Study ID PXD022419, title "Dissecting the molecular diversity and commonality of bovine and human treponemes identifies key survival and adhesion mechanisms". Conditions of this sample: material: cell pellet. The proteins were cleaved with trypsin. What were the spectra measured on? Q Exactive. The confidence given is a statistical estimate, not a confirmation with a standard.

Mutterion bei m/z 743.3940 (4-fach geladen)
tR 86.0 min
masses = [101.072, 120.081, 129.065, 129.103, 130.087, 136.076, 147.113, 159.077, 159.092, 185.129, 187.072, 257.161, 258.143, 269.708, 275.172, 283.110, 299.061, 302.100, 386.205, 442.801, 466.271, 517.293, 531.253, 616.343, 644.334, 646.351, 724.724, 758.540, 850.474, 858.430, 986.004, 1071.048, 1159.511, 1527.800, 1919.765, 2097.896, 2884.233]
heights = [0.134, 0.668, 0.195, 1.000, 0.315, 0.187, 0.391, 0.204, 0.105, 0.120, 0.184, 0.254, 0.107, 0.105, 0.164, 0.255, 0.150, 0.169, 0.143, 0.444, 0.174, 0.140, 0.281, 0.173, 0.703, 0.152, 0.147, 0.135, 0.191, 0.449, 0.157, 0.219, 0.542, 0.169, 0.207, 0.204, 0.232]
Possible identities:
1. SREGTIVDADDLINSLRDVALAEIEQK - 90%
Modifications: none
Molecular formula: C125H212N36O47
Monoisotopic mass: 2969.5306 Da
Mass error: +5.5 ppm
Explained intensity: 57%
Backbone bonds with an ion: 10 of 26
Measured neutral mass: 2969.547 Da
Explained peaks: 101.072: Imm-Q, 129.103: y1-18, 130.087: y1-17, 147.113: y1, 257.161: y2-18, 258.143: y2-17, 275.172: y2, 302.100: int. DAD, 386.205: y3-18, 517.293: y4, 531.253: b5, 616.343: a6, 644.334: b6, 646.351: y5, 858.430: b8, 986.004: b18(2+), 1071.048: b20(2+), 1159.511: b11